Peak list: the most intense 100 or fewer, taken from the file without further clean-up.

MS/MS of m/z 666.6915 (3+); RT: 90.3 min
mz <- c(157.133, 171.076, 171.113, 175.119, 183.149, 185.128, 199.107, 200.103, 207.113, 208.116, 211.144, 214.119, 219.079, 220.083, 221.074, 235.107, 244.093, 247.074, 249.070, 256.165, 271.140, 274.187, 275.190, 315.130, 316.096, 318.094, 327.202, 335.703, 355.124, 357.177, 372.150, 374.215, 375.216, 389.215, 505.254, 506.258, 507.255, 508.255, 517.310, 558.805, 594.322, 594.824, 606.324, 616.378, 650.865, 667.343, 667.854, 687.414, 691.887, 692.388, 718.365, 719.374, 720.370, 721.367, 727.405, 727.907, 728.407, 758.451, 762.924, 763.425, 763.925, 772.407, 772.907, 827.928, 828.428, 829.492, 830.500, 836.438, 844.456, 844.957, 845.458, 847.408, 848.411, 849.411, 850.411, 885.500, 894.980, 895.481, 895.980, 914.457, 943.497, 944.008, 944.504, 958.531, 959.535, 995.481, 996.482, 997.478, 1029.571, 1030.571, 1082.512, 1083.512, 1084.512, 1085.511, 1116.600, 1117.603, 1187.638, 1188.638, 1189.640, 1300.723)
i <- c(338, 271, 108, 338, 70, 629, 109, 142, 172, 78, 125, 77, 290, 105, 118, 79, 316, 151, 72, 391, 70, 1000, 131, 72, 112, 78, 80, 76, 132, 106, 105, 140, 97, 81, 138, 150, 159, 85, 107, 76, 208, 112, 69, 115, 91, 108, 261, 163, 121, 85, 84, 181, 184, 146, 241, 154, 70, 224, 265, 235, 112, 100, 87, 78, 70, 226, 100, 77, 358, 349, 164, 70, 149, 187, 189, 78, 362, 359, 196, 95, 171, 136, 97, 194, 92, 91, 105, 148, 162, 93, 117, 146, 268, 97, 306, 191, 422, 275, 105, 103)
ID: LAAAQDQIASAEAAAVKDVR (confident)
Modified residues: none
Formula: C84H144N26O30
Calculated mass: 1997.0542 Da
Intensity explained: 46%
Cleavages seen: 17 of 19
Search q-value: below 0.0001
Measured neutral mass: 1997.053 Da
Assigned peaks:
274.187 y2
185.128 b2
1187.638 y12
256.165 b3
175.119 y1
157.133 a2
244.093 QD internal
1116.600 y11
1188.638 y12 13C
829.492 y8
758.451 y7
594.322 y12++
958.531 y9
1117.603 y11 13C
687.414 y6
1029.571 y10
200.103 AQ internal
275.190 y2 13C
616.378 y5
594.824 y12++ 13C
171.113 AV internal
517.310 y4
357.177 DQI internal
1189.640 y12 13C2
372.150 QDQ internal
1300.723 y13
772.407 y15++
830.500 y8 13C
1030.571 y10 13C
959.535 y9 13C
650.865 y13++
772.907 y15++ 13C
389.215 y3
327.202 b4
827.928 y16-NH3++
836.438 y16++
214.119 AAA internal
558.805 y11++
315.130 AQD internal
828.428 y16-NH3++ 13C
271.140 AAQ internal

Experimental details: The study's record names Alteromonas macleodii and Ruegeria pomeroyi DSS-3. Sample details: strain: DSS-3; material: cells; medium: glucose + acetate. Proteins were subjected to digestion with trypsin. Note that the instrument was Orbitrap Fusion.